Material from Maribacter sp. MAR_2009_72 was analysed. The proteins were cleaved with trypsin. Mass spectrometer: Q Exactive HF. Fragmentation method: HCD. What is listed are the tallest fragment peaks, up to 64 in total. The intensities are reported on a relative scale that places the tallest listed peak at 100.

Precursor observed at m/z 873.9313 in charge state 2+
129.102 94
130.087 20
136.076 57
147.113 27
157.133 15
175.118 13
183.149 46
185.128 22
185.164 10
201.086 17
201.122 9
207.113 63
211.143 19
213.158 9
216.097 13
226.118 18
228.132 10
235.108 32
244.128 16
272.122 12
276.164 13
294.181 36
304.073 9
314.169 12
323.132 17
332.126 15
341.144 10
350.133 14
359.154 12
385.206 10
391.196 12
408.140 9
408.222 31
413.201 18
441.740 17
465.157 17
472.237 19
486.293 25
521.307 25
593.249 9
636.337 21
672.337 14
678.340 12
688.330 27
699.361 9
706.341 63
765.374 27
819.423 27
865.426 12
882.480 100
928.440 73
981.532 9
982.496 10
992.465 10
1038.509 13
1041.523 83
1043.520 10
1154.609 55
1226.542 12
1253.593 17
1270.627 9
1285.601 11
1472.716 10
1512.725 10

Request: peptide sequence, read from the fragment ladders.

For precursor m/z 873.9313 and charge 2+: neutral mass 1745.848 Da.

Start at 19.018 (water plus a proton) and follow the y series from the C-terminus:
y1 147.113: +128.095 = K
y2 294.181: +147.068 = F
y3 408.222: +114.041 = N
y4 521.307: +113.085 = L/I
y5 636.337: +115.030 = D
y6 765.374: +129.037 = E
y7 928.440: +163.066 = Y
y8 1041.523: +113.083 = L/I
y9 1154.609: +113.086 = L/I
From the last y ion up to MH+: 592.25 = an unresolved gap

The b-ion series, read from the N-terminus, with a start of 1.007 (one proton):
b2 235.108: +234.101 = a mass that would fit A + Y, or F + S, or H + P
b3 350.133: +115.025 = D
b4 465.157: +115.024 = D
b5 593.249: +128.092 = K
b6 706.341: +113.092 = L/I
b7 819.423: +113.082 = L/I
b8 982.496: +163.073 = Y

Sequence with mass gaps: <234.101>DDKLLYEDLNFK. Leu and Ile weigh the same, so both are written L.

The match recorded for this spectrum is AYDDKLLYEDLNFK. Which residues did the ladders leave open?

AY accounts for the 234.101 gap (calc. 234.100).
Total: 1745.851 Da calculated, 1745.848 Da from the precursor.

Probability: 99%
Assigned peaks:
y1-H2O+	129.102
y1-NH3+	130.087
imm. Y	136.076
y1+	147.113
a2+	207.113
int(LN)	228.132
b2+	235.108
int(DK)	244.128
y2+	294.181
b3-H2O+	332.126
b3+	350.133
int(DDK)	359.154
y3-NH3+	391.196
int(YED)	408.140
y3+	408.222
b4+	465.157
int(DDKL)	472.237
y4+	521.307
b5+	593.249
y5+	636.337
a6+	678.340
b6-H2O+	688.330
y11++	699.361
b6+	706.341
y6+	765.374
b7+	819.423
precursor-NH3++	865.426
y7+	928.440
b8+	982.496
y8+	1041.523
y9+	1154.609
b10+	1226.542